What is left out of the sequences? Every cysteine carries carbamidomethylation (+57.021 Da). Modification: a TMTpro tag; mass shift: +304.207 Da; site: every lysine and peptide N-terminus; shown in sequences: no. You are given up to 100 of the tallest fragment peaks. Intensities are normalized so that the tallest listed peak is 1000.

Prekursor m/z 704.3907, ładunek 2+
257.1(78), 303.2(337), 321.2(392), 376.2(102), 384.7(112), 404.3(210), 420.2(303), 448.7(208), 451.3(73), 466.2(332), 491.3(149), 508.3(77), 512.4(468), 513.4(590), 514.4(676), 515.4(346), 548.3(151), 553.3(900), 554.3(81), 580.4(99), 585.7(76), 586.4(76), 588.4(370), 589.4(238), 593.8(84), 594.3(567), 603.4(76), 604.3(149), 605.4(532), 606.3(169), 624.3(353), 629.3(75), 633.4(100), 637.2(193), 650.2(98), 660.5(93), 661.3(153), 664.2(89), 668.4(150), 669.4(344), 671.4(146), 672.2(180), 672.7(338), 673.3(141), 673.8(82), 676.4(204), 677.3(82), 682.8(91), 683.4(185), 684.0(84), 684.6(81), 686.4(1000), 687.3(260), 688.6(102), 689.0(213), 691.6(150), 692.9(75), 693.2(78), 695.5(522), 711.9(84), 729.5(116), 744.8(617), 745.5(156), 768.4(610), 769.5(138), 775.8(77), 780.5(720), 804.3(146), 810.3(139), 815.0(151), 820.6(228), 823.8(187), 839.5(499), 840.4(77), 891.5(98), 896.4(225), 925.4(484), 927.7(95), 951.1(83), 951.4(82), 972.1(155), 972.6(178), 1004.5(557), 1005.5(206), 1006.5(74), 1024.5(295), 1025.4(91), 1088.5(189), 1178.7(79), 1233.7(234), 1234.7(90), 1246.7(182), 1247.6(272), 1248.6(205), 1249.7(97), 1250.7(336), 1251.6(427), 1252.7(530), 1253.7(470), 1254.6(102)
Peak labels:
  588.4 y5+
  804.3 y7+ +SE
  1004.5 y9+ +SL
  404.3 b1+ +V
  491.3 b2+ +S
  604.3 b3+ +L
  691.6 b4+ +S
  820.6 b5+ +E
  891.5 b6+ +A
  1233.7 b9+ +NVE
  586.4 b3-H2O+
  376.2 a1+
  695.5 prec-H2O++
  1234.7 b9+ isotope
What it could be:
1. VSLSEANVER, 90%
Elemental formula: C53[13C]7H103N15[15N]2O21; Backbone bonds with an ion: 7 of 9; Source protein: Kelch repeat and BTB domain-containing protein 6 (KBTBD6, Q86V97); Residues: 134-143

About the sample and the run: The sample originates from Homo sapiens. Sample details: strain: Ramos; material: cells; extract: streptavidin enrichment of probe-labelled proteins (protein-directed ABPP); method: TMT multiplex, MS3, Orbitrap; multiplexed conditions: DMSO or competitors FWG-1A, FWG-1B, FWG-2A, FWG-2B (50 µM, 3 h) followed by alkyne probes FWG-3A, FWG-3B, FWG-4A, FWG-4B (10 µM, 1 h); fraction: 05. Peptides were generated by digestion with trypsin. Dissociation method: CID. Low-resolution MS/MS; allow 0.5 m/z on fragment masses.